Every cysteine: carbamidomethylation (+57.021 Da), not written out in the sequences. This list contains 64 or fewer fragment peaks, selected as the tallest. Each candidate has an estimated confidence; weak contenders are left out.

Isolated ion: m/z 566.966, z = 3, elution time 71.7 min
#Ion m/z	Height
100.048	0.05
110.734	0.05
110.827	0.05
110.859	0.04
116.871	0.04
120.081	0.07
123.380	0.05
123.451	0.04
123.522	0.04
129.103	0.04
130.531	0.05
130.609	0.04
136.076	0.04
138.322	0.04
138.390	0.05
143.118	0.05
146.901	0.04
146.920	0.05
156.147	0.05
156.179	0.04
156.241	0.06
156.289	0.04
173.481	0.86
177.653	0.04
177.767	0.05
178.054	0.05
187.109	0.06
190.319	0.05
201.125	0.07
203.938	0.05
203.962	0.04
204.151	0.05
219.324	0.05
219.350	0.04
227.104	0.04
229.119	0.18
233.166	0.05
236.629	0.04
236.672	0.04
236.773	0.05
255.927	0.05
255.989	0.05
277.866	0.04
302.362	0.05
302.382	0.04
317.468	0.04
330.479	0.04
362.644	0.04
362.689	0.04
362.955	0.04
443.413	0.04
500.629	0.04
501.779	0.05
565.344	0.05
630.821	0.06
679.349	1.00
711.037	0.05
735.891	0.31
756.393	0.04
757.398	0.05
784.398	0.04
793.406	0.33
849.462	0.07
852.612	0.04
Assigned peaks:
mz,ion
501.779,y8^2
630.821,y10^2
679.349,y11^2
735.891,y12^2
793.406,y13^2
229.119,b2
784.398,y13-18^2
201.125,a2
120.081,immonium F
Match: IDLPEEEQGPFLRR [probable, 90%]
PTMs: none | Backbone bonds with an ion: 5 of 13 | Protein match: Phosphoribosylformylglycinamidine synthase subunit PurL (purL, Q726B8) | Measured neutral mass: 1697.876 Da

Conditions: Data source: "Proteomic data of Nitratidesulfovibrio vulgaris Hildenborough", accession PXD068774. This one is from Nitratidesulfovibrio vulgaris str. Hildenborough. Conditions of this sample: strain: Hildenborough DSM 644; material: whole cell pellet; treatment: no sulfamethoxazole; dose: 0 µM; medium: hydrogen, acetate, sulfate; time: day 31, late stationary phase; extract: tryptic digest of crude extract. The sample was digested using trypsin. Note that the data were acquired on Orbitrap Fusion with HCD fragmentation.